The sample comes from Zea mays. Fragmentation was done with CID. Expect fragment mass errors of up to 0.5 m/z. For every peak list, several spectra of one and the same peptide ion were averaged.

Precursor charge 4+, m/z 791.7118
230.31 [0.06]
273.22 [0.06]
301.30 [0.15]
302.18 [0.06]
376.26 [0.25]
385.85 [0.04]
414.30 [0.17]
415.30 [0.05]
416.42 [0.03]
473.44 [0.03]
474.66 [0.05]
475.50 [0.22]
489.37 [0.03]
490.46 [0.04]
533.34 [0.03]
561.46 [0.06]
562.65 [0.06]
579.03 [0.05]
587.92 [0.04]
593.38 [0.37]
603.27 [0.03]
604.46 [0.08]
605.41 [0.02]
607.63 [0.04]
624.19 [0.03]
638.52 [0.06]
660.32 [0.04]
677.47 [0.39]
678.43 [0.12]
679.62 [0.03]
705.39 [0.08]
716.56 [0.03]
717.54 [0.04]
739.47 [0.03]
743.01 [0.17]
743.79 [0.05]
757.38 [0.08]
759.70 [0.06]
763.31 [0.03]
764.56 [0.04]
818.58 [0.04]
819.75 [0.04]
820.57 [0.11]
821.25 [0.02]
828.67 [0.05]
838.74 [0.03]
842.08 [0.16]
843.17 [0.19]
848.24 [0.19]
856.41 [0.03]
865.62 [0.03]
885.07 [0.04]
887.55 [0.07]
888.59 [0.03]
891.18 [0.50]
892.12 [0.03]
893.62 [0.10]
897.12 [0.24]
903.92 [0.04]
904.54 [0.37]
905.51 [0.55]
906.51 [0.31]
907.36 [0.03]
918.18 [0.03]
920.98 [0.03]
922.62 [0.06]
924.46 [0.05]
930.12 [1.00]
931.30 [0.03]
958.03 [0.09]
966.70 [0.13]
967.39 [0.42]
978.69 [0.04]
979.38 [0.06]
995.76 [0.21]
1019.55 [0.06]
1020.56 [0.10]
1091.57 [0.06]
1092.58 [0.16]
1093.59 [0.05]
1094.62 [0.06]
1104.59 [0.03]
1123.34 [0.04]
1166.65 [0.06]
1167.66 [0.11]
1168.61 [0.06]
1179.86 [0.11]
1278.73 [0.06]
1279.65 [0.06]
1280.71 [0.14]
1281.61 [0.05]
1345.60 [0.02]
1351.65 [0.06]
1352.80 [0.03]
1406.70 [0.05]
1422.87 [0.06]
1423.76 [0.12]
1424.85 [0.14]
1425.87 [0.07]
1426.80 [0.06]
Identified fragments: 967.39 (b14++), 593.38 (b7++), 376.26 (y1), 475.50 (y2), 995.76 (b15++), 843.17 (b12++), 301.30 (a1), 1280.71 (b21++), 1167.66 (b7-H2O), 1179.86 (b19++), 893.62 (b13++), 958.03 (b14-H2O++), 604.46 (y3), 705.39 (y4), 1094.62 (b17++), 1168.61 (b7-H2O 13C), 1123.34 (b18++), 605.41 (y3 13C)
Peptide matches:
1. (tmt)-VETGVIK(tmt)PGM(ox)VVTFGPTGLTTEVK(tmt) (0.98)
Modified residues: a TMT 6/10/11-plex tag on the N-terminus, a TMT 6/10/11-plex tag on K7, oxidation on M10 and a TMT 6/10/11-plex tag on K24; Molecular formula: C135[13C]12H246N29[15N]3O41S; Monoisotopic mass: 3162.8183 Da; Source protein: Elongation factor 1-alpha (EF1A, Q41803); Stretches of unproven order: V1-K7, P8-V12, P16-T17